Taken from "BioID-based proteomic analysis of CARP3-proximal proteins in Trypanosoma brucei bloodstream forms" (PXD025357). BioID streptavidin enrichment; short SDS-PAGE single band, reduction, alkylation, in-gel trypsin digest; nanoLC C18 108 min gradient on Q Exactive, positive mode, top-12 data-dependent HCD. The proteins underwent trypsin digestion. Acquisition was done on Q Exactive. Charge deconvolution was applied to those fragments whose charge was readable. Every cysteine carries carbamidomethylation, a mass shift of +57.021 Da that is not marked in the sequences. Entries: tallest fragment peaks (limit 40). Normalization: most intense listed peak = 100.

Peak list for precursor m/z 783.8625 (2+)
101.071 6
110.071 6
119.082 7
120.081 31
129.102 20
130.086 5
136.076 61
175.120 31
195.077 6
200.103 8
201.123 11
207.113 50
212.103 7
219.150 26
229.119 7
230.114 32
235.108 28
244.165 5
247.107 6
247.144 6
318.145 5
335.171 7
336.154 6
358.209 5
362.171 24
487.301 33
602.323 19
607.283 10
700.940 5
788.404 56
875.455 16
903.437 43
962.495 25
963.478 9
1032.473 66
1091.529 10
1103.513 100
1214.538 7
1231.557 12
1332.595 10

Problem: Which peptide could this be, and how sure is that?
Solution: AYTQAEDWDNVVR
Match confidence: 0.99

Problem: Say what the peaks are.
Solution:
175.120,y1
487.301,y4
602.323,y5
788.404,y6
903.437,y7
1032.473,y8
1103.513,y9
1231.557,y10
1332.595,y11
235.108,b2
336.154,b3
1214.538,y10-NH3
607.283,y10-H2O²⁺
318.145,b3-H2O
207.113,a2
200.103,internal QA
212.103,internal TQ-H2O
230.114,internal TQ
101.071,Imm-Q
136.076,Imm-Y